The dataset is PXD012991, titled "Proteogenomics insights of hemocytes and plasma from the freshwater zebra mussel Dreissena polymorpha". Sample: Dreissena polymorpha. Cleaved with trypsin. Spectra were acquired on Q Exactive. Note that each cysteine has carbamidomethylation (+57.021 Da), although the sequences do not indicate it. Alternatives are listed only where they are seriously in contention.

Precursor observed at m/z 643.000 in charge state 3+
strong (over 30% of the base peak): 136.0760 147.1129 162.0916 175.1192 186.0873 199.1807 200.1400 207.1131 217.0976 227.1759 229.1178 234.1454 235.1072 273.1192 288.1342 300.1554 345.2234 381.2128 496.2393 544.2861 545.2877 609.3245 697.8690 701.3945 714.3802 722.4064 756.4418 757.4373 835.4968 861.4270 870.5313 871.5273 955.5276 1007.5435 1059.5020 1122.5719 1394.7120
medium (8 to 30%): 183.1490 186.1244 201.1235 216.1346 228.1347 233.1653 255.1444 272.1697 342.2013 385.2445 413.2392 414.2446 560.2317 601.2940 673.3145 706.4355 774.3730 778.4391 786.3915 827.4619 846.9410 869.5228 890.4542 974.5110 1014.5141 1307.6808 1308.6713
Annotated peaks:
* 147.1129 = y1 +K
* 234.1454 = y2 +S
* 381.2128 = y3 +F
* 496.2393 = y4 +D
* 609.3245 = y5 +L
* 722.4064 = y6 +L
* 835.4968 = y7 +L
* 1007.5435 = y9 +GD
* 1122.5719 = y10 +D
* 1307.6808 = y12 +GK
* 1394.7120 = y13 +S
* 697.8690 = y13^2+
* 846.9410 = y16^2+ +ANI
* 890.4542 = y17^2+ +S
* 235.1072 = b2 +FS
* 216.1346 = y2-H2O
* 217.0976 = b2-H2O
* 288.1342 = b3-H2O
* 207.1131 = a2
* 273.1192 = internal-SAN
* 342.2013 = internal-DLL
Candidate peptides:
  FSANISGKDGDLLLDFSK [near certain, 99%]
Mods: none
Calculated mass: 1925.9735 Da
Explained intensity: 38%
Measured neutral mass: 1925.978 Da
Order not fixed by the main ion series: A3-I5, G7-K8, G10-D11